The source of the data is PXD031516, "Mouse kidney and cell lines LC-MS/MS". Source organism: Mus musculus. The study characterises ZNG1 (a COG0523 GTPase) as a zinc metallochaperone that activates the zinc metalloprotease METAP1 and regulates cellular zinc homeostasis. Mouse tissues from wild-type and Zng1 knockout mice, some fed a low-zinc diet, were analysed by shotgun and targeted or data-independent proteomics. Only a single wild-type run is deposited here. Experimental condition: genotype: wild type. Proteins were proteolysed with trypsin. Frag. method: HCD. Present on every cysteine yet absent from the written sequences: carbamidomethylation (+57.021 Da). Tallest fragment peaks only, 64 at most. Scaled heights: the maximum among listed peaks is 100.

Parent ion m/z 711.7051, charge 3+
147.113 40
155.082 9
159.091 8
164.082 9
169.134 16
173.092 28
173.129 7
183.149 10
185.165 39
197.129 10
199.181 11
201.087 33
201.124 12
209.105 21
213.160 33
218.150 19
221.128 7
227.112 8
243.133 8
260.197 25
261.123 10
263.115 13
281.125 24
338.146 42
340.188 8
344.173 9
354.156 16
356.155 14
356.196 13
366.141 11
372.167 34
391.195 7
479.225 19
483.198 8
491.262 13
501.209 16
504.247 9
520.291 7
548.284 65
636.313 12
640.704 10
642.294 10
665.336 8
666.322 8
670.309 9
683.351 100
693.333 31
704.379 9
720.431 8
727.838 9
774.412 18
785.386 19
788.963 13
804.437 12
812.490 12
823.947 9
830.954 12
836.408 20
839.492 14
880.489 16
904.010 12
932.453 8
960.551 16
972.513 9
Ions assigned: 147.113: y1, 173.092: a2, 201.087: b2, 260.197: y2, 704.379: y12++, 804.437: y14++, 812.490: y7, 972.513: y8
ID: AEEPVTVVQAHCPVQLDLK, probability 90%
PTMs: only the fixed ones
Calculated monoisotopic mass: 2132.0936 Da
Error: -0.1 ppm
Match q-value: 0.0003
Source protein: DNA-binding protein SMUBP-2 (Ighmbp2, P40694)
Location: 810-828
Observed mass: 2132.093 Da
Order taken from the database: A1-E2, E3-V5, T6-V7, V8-H11, P13-D17